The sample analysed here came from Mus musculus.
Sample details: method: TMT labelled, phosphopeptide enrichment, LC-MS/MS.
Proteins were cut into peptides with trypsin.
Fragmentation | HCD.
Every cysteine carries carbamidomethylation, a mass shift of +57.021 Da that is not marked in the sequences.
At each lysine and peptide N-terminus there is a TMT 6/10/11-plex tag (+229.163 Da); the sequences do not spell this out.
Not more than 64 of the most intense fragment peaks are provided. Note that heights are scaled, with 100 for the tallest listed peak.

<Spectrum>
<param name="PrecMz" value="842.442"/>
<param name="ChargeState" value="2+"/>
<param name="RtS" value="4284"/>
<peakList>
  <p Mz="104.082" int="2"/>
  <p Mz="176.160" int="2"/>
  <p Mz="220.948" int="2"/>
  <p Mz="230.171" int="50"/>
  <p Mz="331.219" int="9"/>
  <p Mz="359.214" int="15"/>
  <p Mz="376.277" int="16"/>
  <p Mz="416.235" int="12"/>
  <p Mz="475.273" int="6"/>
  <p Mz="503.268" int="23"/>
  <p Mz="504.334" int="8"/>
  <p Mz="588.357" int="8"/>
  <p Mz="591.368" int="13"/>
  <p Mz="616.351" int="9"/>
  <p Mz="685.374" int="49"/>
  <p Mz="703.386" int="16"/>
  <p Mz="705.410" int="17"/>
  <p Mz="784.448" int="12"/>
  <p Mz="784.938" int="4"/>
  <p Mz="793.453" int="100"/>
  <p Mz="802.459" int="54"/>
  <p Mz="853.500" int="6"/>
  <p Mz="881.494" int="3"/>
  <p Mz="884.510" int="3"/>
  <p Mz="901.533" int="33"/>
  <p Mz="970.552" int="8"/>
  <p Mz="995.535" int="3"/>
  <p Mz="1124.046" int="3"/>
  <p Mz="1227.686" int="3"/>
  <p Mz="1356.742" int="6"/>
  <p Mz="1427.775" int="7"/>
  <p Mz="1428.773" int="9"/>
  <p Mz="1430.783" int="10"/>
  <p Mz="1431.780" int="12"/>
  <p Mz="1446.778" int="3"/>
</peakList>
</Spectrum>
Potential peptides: {"EGSLS(ph)PVNSQK": "99%"}
Modifications: phosphorylation on S5
Molecular formula: C63[13C]8H121N16[15N]2O26P
Explained intensity: 72%
Cleavages seen: 9 of 10
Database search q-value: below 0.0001
Species: Mus musculus
Observed mass: 1682.869 Da
Order not fixed by the main ion series: P6-V7
Identified fragments: 793.453 = prec-H3PO4++ | 230.171 = whole tag | 685.374 = b5-H3PO4 | 901.533 = y6 | 503.268 = b3 | 705.410 = y4 | 376.277 = y1 | 359.214 = b1 | 591.368 = y3 | 416.235 = b2 | 331.219 = a1 | 616.351 = b4 | 970.552 = y7-H3PO4 | 588.357 = a4 | 504.334 = y2 | 475.273 = a3 | 995.535 = b8-H3PO4 | 1227.686 = y10-H3PO4 | 881.494 = b7-H3PO4 | 884.510 = y6-NH3